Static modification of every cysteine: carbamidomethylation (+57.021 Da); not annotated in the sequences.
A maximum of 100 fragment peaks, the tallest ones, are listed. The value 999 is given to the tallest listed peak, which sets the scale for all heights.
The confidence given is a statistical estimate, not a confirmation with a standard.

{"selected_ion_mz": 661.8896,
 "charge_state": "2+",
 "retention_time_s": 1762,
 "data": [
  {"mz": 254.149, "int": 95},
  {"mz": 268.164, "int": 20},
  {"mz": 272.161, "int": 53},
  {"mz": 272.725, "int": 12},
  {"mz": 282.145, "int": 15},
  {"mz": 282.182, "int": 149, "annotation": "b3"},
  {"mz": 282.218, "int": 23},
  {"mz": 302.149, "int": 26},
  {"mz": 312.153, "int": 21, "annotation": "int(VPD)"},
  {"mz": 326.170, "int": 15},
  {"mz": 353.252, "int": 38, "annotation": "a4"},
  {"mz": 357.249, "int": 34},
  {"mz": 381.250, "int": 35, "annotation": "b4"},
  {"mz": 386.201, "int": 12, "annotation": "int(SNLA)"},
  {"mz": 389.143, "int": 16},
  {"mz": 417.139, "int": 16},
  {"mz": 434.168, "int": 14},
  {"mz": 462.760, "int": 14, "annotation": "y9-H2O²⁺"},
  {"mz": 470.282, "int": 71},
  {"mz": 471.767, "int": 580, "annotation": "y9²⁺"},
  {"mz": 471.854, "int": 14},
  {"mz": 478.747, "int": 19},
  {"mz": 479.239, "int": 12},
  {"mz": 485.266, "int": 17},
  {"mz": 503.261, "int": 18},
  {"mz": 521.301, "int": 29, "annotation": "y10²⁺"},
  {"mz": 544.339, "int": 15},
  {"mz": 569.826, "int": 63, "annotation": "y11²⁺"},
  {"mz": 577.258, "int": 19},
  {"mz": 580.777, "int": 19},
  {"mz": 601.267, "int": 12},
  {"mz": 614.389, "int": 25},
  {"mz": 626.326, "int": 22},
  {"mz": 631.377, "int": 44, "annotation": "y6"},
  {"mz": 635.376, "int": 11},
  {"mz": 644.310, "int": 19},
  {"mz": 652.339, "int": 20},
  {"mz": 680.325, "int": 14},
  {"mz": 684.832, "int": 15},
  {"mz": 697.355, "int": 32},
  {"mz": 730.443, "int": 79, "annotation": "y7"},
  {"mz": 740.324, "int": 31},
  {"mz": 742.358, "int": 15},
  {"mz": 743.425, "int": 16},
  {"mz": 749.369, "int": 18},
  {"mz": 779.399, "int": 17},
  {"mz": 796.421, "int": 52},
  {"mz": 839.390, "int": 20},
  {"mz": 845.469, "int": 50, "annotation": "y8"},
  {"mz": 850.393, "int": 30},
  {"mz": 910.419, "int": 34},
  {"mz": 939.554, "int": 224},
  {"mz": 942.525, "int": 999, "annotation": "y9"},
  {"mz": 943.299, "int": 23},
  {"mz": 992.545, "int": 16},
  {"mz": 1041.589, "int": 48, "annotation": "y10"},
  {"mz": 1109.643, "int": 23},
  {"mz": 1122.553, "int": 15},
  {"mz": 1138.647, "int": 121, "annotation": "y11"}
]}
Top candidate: ALPVPDVSNLAVK (prob. 0.99)
Mods: none | Elemental formula: C60H103N15O18 | Theoretical neutral mass: 1321.7606 Da | Backbone bonds with an ion: 6 of 12 | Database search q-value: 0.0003 | Source protein: Non-ribosomal peptide synthetase/polyketide synthase (MXAN_3779, Q1D5W2) | Location: 10718-10730 | Protein's organism: Myxococcus xanthus | Observed mass: 1321.765 Da | Residues whose order the peaks leave open: A1-L2, S8-K13

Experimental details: The sample under study is from Myxococcus xanthus DK 1622. Sample conditions: strain: DK1622 background; material: cells. The enzyme used for digestion was trypsin. Peptides were fragmented with HCD and the spectra were recorded on Orbitrap Exploris 480.